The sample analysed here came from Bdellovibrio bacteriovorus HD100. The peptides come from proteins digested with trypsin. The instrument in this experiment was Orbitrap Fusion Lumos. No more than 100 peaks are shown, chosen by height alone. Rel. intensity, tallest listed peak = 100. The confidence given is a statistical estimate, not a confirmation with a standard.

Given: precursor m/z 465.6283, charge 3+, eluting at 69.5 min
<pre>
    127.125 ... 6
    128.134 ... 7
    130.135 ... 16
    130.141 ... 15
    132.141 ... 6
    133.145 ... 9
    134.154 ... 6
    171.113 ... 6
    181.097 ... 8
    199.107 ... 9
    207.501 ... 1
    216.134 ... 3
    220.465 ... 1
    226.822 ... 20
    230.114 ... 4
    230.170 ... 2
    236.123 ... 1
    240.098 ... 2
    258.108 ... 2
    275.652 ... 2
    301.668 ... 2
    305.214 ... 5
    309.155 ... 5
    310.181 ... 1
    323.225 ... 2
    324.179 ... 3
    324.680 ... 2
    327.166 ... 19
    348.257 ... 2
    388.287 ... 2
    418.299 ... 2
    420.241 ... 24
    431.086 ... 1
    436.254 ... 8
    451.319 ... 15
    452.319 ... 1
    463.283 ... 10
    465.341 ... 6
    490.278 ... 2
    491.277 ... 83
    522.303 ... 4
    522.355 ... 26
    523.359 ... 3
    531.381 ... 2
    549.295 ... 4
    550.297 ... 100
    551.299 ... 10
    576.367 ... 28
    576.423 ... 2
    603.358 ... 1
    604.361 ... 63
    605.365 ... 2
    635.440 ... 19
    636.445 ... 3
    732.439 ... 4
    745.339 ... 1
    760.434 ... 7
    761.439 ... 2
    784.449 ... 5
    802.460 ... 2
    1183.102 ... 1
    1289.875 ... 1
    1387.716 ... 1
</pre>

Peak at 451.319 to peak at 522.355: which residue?
The step is 71.036; alanine (A) has residue mass 71.037 and matches it.

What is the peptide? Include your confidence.
[TMTpro]-MNPLLAK[TMTpro] (confidence 0.98)

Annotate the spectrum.
tag reporter = 127.125, tag reporter = 128.134, tag reporter = 130.135, tag reporter = 130.141, tag reporter = 132.141, tag reporter = 133.145, tag reporter = 134.154, tag ion = 305.214, b1 = 436.254, y1 = 451.319, y1 isotope = 452.319, a2 = 522.303, y2 = 522.355, y2 isotope = 523.359, b2 = 550.297, b2 isotope = 551.299, y3 = 635.440, y3 isotope = 636.445, a4 = 732.439, b4 = 760.434, b4 isotope = 761.439

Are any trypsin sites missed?
No missed cleavages.